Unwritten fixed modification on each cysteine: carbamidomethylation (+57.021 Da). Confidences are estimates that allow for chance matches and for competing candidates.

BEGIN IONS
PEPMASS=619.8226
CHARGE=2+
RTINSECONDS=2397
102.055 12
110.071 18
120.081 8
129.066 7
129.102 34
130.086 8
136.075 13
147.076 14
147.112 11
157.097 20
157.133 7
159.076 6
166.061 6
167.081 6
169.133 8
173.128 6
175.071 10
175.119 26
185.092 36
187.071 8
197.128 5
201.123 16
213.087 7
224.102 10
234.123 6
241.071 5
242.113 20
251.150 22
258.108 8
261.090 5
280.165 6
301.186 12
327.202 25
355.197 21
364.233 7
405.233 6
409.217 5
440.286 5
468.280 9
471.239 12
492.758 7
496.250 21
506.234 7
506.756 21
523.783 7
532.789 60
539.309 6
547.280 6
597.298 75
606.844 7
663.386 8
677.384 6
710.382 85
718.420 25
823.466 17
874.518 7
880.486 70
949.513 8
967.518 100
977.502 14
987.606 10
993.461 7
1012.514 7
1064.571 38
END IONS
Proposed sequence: SSPSGLLTSSFR
Match confidence: almost certain, 99%
Modified residues: none | Calculated monoisotopic mass: 1237.6303 Da | Precursor error: +0.3 ppm | Intensity explained: 61% | Cleavages seen: 9 of 11 | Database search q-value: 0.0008 | Taxon: Homo sapiens | Neutral mass: 1237.631 Da
Ion assignments: 967.518 = y9, 710.382 = y6, 597.298 = y5, 880.486 = y8, 532.789 = y10^2, 1064.571 = y10, 185.092 = internal SP, 175.119 = y1, 355.197 = internal PSGL, 496.250 = y4, 157.097 = internal SP-28, 242.113 = internal PSG, 823.466 = y7, 147.076 = a2, 224.102 = internal PSG-18, 175.071 = b2, 468.280 = internal PSGLL, 949.513 = y9-18, 120.081 = imm(F), 523.783 = y10-18^2, 167.081 = internal SP-18, 409.217 = y3

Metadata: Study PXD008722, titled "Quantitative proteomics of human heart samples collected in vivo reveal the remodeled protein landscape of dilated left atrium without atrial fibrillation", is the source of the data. Organism: Homo sapiens. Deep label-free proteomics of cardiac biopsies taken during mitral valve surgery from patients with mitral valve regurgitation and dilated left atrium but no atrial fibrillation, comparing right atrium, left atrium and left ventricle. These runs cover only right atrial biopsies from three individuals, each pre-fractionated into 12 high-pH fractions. For digestion, trypsin was used. Instrument: Q Exactive, HCD.